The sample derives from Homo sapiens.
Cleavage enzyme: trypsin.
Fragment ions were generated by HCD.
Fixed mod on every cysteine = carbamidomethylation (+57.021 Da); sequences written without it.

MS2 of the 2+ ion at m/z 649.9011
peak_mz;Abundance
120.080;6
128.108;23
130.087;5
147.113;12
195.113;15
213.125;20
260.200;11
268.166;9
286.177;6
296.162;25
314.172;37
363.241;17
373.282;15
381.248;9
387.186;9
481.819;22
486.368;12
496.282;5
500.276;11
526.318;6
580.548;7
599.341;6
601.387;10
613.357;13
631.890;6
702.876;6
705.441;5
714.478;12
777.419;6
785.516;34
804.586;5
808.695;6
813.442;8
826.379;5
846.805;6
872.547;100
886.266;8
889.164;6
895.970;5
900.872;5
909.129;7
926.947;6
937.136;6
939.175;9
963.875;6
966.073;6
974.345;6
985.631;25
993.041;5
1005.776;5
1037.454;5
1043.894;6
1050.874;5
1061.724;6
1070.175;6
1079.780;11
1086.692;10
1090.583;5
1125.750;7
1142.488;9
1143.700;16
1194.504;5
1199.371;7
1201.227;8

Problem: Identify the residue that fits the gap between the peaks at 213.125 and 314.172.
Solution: The step is 101.047; threonine (T) has residue mass 101.048 and matches it.

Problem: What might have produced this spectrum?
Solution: (+42.01)-LGTLSALDILIK
Probability correct: 0.99

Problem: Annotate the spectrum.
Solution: 128.108 a1, 130.087 y1-NH3, 147.113 y1, 195.113 b2-H2O, 213.125 b2, 260.200 y2, 286.177 a3, 296.162 b3-H2O, 314.172 b3, 373.282 y3, 387.186 int. SALD, 486.368 y4, 496.282 b5-H2O, 714.478 y6, 785.516 y7, 813.442 b8, 872.547 y8, 985.631 y9, 1143.700 y11

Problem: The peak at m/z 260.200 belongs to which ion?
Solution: The signal at m/z 260.200 is annotated y2: the last 2 residues (IK), charge 1+.